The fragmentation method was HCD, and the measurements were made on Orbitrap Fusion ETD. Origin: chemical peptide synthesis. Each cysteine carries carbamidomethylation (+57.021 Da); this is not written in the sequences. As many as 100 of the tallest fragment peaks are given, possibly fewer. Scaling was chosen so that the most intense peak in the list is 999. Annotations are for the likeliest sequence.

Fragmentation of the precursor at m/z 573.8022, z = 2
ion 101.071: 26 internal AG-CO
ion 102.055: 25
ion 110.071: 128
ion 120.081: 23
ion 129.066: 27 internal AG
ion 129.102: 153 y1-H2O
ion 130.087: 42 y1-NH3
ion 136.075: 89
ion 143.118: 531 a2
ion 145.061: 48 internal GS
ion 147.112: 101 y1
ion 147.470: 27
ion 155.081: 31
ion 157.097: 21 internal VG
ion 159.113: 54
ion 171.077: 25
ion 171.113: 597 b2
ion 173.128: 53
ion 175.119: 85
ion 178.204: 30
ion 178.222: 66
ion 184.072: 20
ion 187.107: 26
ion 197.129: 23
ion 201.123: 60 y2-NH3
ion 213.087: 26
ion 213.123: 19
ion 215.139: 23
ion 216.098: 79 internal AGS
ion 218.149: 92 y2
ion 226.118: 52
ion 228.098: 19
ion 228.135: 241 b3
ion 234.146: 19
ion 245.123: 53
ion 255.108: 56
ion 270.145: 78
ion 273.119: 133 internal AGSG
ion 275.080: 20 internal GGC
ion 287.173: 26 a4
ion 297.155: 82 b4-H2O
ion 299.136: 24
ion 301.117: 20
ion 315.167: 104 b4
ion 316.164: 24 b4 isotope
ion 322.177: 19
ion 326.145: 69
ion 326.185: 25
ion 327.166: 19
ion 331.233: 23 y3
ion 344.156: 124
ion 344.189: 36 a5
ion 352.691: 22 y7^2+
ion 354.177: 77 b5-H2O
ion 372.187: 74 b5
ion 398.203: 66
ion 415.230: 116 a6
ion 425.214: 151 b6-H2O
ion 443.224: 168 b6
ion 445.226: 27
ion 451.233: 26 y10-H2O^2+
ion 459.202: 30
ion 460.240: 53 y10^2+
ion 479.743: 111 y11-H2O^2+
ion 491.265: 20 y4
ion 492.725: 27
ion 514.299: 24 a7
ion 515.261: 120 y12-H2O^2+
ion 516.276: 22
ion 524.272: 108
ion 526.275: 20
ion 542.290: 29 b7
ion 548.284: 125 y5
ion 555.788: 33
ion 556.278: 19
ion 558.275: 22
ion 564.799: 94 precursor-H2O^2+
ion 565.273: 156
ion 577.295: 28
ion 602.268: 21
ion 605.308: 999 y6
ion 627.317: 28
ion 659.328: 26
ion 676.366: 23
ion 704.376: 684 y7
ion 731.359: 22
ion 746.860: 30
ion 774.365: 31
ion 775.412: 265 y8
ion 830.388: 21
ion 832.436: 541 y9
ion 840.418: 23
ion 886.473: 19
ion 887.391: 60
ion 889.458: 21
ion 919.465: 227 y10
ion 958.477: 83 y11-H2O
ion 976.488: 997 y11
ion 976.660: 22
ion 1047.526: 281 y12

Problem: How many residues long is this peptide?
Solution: 13 amino acid residues.

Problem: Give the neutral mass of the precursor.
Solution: M = (m/z − 1.00728) × 2 = 1145.590 Da.

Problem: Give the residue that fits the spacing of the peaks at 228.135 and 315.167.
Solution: Gap of 87.032 observed, consistent with residue mass 87.032 for serine (S).

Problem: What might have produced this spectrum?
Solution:
  VAGSGAVGGCLAK (prob. 99%)

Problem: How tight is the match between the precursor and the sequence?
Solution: Calc. m/z 573.8004, error +3.1 ppm.